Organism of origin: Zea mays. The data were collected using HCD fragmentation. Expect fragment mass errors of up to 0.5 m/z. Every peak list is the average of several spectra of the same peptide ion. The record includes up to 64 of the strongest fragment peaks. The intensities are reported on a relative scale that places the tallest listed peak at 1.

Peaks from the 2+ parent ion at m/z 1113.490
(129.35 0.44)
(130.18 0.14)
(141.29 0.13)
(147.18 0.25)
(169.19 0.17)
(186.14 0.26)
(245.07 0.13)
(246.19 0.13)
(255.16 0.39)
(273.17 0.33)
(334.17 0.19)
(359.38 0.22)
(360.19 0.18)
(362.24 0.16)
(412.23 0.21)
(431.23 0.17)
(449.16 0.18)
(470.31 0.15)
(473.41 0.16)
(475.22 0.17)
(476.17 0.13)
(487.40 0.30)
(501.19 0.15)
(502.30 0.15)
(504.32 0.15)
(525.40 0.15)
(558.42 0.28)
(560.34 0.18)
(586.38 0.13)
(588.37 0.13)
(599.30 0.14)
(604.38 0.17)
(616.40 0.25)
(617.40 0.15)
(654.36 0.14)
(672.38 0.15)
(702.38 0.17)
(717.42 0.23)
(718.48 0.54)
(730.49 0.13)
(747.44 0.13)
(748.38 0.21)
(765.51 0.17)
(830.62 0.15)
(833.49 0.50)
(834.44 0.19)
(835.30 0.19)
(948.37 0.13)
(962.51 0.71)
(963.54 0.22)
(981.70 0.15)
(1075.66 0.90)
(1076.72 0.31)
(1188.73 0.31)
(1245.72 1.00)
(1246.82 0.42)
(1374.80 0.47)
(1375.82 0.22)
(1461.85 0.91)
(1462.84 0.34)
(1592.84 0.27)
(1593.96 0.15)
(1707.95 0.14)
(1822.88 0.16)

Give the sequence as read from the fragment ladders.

The neutral mass of the precursor (m/z 1113.490, 2+) is 2224.965 Da.

y series (read from the C-terminus; start 19.018, water plus a proton):
y1 147.18: +128.16 = K/Q
y2 246.19: +99.01 = V
y3 359.38: +113.19 = L/I
y4 487.40: +128.02 = K/Q
y5 558.42: +71.02 = A
y? 718.48: +160.06 = a gap that fits C + G (order open)
y? 833.49: +115.01 = D
y? 962.51: +129.02 = E
y? 1075.66: +113.15 = L/I
y? 1188.73: +113.07 = L/I
y? 1245.72: +56.99 = G
y? 1374.80: +129.08 = E
y? 1461.85: +87.05 = S
y? 1592.84: +130.99 = M
y? 1707.95: +115.11 = D
y? 1822.88: +114.93 = D
Subtracting the last y ion from MH+: 403.09 = a gap, left open

b ladder, starting at 1.007 for a proton, read from the N-terminus:
b2 186.14: +185.13 = a gap that fits A + N, or G + K/Q (order open)
b3 273.17: +87.03 = S
b? 765.51: +492.34 = a gap, left open

b 273.17 plus y 1822.88 differs from the neutral mass plus two protons by 130.93 = M

From these steps alone: <gap 185.13>SMDDMSEGLLED<gap 160.06>A(K/Q)LV(K/Q). L is written for L/I.

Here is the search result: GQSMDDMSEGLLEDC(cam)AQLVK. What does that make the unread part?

- GQ: calculated 185.080, observed 185.13
- C(cam): calculated 160.031, observed 160.06
Calculated mass 2224.965 Da; observed 2224.965 Da.

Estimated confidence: high
Peak assignments: 147.18 y1; 169.19 b2-NH3; 186.14 b2; 245.07 a3; 246.19 y2; 255.16 b3-H2O; 273.17 b3; 359.38 y3; 470.31 y4-NH3; 487.40 y4; 501.19 b5-H2O; 502.30 b5-NH3; 558.42 y5; 616.40 b6-H2O; 718.48 y6; 747.44 b7-H2O; 748.38 b7-NH3; 765.51 b7; 833.49 y7; 962.51 y8; 963.54 y8 M+1; 1075.66 y9; 1076.72 y9 M+1; 1188.73 y10; 1245.72 y11; 1246.82 y11 M+1; 1374.80 y12; 1375.82 y12 M+1; 1461.85 y13; 1462.84 y13 M+1; 1592.84 y14; 1593.96 y14 M+1; 1707.95 y15; 1822.88 y16